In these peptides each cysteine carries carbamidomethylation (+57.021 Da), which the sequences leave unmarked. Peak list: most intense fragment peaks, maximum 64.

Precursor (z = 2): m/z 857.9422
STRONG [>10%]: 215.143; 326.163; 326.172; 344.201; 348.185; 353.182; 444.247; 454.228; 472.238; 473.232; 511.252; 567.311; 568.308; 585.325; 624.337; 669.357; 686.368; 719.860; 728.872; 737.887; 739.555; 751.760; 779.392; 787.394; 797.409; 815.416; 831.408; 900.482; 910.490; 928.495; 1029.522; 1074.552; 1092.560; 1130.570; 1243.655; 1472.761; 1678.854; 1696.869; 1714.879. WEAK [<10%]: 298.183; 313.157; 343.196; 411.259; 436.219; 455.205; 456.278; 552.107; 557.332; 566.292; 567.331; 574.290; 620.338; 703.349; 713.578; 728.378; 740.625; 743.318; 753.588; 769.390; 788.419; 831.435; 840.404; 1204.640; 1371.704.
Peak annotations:
ion	m/z
y3	348.185
y4	511.252
y5	624.337
y6	787.394
y7	900.482
y8	1029.522
y9	1130.570
y10	1243.655
y11	1371.704
y12	1472.761
b4	472.238
b5	585.325
b6	686.368
b7	815.416
b8	928.495
b10	1204.640
y6-H2O	769.390
y12-NH3++	728.378
b3-H2O	326.172
b4-H2O	454.228
b4-NH3	455.205
b5-H2O	567.311
b7-H2O	797.409
b8-H2O	910.490
a2	215.143
a4	444.247
precursor	1714.879
internal LTQ	343.196
internal LTQL	456.278
Assignment: ELTQLTELYLYSNK, firm, 99%
Elemental formula: C78H123N17O26 | Calculated monoisotopic mass: 1713.8825 Da | Precursor error: -7.4 ppm | Intensity explained: 70% | Bond coverage: 10 of 13 | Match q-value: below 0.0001 | Neutral mass: 1713.870 Da | Order not fixed by the main ion series: E1-L2, S12-K14

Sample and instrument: The material is from Bos taurus. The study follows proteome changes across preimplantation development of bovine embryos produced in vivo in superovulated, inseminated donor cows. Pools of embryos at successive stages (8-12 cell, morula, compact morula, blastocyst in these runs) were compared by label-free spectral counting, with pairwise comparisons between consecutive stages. Sample conditions: strain: Holstein (donor dams); material: pooled embryos; setting: developed in vivo; time: blastocyst. Enzymatic digestion was performed using trypsin. Note that the instrument was timsTOF Pro.